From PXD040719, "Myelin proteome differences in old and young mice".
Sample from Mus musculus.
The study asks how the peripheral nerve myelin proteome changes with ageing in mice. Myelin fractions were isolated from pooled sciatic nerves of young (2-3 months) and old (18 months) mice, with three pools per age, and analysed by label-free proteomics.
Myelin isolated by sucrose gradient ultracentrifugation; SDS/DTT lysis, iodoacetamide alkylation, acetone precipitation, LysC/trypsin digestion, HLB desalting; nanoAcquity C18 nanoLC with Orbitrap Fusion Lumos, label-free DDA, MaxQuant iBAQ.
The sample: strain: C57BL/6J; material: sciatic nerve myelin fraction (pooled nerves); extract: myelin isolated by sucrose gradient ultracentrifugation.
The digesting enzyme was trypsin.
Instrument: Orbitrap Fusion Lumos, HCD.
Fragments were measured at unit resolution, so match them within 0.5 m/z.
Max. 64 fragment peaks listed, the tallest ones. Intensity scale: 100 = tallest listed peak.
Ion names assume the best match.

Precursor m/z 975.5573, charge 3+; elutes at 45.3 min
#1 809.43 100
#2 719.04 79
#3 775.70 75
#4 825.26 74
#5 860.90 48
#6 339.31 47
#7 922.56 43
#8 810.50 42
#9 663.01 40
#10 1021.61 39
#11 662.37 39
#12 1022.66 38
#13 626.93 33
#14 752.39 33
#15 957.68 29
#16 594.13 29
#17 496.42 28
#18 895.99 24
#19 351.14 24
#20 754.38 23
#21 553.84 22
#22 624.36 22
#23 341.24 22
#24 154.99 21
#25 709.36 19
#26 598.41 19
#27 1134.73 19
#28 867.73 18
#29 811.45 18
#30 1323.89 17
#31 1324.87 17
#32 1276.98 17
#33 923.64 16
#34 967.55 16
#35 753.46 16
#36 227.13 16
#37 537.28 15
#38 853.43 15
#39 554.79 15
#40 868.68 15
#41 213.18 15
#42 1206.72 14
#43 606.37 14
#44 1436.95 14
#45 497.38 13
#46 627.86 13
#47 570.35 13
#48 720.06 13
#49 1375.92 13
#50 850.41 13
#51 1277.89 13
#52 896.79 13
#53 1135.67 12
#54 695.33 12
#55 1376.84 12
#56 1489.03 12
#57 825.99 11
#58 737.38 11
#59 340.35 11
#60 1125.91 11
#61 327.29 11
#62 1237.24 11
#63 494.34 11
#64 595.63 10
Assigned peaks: 351.14 [y3 +GFK], 537.28 [y4 +W], 594.13 [y5 +G], 695.33 [y6 +T], 752.39 [y7 +G], 809.43 [y8 +G], 922.56 [y9 +L], 1021.61 [y10 +V], 1134.73 [y11 +I], 1375.92 [y14 +VAA], 1489.03 [y15 +L], 957.68 [y20^2], 154.99 [b2 +GP], 754.38 [b8], 626.93 [b14^2], 1323.89 [b15 +A], 662.37 [b15^2], 1436.95 [b16 +I], 719.04 [b16^2], 775.70 [b17^2 +L], 825.26 [b18^2 +V], 860.90 [b19^2 +A], 895.99 [b20^2 +A], 624.36 [b7-NH3], 737.38 [b8-NH3], 850.41 [b9-NH3], 753.46 [y7 isotope], 810.50 [y8 isotope], 923.64 [y9 isotope], 1135.67 [y11 isotope], 1324.87 [b15 isotope], 1376.84 [y14 isotope]
Peptide call: GPSATNLIIGSIAGAILVAAIVLGGTGWGFK (98%)
Molecular formula: C136H222N34O37 | Precursor error: -1.2 ppm | Matched intensity: 64% | Bonds covered: 18 of 30 | From protein: Disintegrin and metalloproteinase domain-containing protein 23 (Adam23, Q9R1V7) | Organism: Mus musculus